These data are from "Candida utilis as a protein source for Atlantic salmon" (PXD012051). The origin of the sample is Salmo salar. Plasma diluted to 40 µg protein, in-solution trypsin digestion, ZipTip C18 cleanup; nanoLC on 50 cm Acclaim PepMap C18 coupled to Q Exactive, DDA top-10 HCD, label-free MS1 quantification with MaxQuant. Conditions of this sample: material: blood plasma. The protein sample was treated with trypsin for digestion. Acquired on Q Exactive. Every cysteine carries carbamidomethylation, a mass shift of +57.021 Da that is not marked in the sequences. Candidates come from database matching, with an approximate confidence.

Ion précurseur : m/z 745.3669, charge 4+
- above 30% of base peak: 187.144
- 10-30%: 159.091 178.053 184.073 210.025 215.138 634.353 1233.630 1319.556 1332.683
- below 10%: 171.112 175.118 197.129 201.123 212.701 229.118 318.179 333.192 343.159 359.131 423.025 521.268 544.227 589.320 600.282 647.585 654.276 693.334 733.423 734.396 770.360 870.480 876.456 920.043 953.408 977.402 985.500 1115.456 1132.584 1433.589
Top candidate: TILNDLHEDDYFGIVTFDHVISTWK
Confidence in the match: high, 90%
Formula: C138H200N32O42 | Error: -3.8 ppm | Intensity explained: 61% | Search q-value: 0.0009 | Observed mass: 2977.438 Da | Termini: one end was not made by the enzyme
Peak identities: imm(W) at 159.09, internal GI at 171.11, a2 at 187.14, b2-H2O at 197.13, internal VT at 201.12, b2 at 215.14, internal DL at 229.12, internal FGI at 318.18, y2 at 333.19, internal LND at 343.16, y4 at 521.27, y5 at 634.35, y6 at 733.42, y19+++ at 770.36, y7 at 870.48, y8 at 985.50, y9 at 1132.58, y10 at 1233.63, y11 at 1332.68